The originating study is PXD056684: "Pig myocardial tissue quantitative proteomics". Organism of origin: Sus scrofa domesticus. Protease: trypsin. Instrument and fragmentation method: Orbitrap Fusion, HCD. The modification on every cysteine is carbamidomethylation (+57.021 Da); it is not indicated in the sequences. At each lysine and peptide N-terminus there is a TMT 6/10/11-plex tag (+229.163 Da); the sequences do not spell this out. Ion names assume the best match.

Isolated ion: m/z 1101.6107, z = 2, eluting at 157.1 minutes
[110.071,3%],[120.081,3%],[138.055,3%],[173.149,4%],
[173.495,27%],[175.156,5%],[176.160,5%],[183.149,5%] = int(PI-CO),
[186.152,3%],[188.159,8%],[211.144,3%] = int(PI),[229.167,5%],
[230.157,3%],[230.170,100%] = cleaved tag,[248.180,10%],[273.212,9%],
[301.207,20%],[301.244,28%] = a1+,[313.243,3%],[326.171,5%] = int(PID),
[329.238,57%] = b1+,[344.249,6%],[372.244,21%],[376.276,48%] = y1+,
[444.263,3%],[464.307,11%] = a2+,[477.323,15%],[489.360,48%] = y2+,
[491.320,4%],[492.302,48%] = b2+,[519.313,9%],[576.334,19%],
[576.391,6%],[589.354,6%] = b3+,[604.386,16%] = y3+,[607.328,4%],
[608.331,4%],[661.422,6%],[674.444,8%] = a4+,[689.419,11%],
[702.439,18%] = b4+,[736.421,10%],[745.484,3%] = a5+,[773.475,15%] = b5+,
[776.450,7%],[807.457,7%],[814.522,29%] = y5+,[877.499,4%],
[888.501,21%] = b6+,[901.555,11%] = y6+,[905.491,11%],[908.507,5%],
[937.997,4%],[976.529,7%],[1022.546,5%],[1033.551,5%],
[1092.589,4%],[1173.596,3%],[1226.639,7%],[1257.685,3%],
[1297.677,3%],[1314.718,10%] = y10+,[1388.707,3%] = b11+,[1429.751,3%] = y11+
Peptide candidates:
1. VYPIAN[+0.9840]GNNQSPIDIK (near certain)
Mods: deamidation on N6
Calculated mass: 2201.2098 Da
Intensity explained: 62%
Backbone bonds with an ion: 11 of 15
Source protein: Carbonic anhydrase (CA1, A0A8D0JYP3)
Protein's organism: Sus scrofa
Measured neutral mass: 2201.207 Da
Stretches of unproven order: G7-Q10, P12-I13